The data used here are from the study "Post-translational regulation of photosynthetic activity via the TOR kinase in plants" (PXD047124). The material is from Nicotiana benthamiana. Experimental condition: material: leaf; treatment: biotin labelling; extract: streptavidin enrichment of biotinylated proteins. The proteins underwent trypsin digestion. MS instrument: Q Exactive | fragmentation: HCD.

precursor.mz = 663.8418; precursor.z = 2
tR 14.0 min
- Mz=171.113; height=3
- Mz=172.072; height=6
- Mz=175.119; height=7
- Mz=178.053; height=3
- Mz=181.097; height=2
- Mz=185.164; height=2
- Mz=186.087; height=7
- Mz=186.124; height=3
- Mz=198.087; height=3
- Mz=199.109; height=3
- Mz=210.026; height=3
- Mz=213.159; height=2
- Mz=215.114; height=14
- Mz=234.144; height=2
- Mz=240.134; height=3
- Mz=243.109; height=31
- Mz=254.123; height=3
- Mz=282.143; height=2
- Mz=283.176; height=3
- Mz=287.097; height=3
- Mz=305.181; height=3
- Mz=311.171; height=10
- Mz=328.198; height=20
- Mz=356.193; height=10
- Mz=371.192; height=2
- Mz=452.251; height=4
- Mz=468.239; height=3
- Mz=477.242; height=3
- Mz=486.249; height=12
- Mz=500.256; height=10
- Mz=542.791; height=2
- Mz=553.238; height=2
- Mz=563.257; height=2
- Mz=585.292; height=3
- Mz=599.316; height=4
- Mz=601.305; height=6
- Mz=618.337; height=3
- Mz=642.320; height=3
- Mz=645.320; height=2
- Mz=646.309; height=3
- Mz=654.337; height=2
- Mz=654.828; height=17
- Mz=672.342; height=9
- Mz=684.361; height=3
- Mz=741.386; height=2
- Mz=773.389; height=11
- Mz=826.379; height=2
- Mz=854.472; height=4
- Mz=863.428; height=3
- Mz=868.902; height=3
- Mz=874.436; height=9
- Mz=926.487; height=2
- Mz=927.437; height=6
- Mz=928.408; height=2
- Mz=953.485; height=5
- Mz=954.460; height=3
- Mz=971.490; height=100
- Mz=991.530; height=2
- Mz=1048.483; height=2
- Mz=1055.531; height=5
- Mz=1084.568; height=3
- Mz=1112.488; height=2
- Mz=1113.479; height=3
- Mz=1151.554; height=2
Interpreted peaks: 171.113: internal PT-28, 172.072: b3, 175.119: y1, 181.097: internal PT-18, 186.087: internal GGA, 199.109: internal PT, 215.114: y2-17, 243.109: b4, 328.198: a5, 356.193: b5, 371.192: internal PTTA, 477.242: y10-18^2, 486.249: y10^2, 500.256: y5, 542.791: y11^2, 601.305: y6, 654.337: y7-18, 672.342: y7, 773.389: y8, 874.436: y9, 953.485: y10-18, 954.460: y10-17, 971.490: y10, 1084.568: y11
Possible identities:
1. GGGALPTTATPNGGR - 0.99
Mods: none
Precursor mass error: +0.2 ppm
Share of listed intensity explained: 68%
Bonds covered: 9 of 14
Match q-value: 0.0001
Measured neutral mass: 1325.669 Da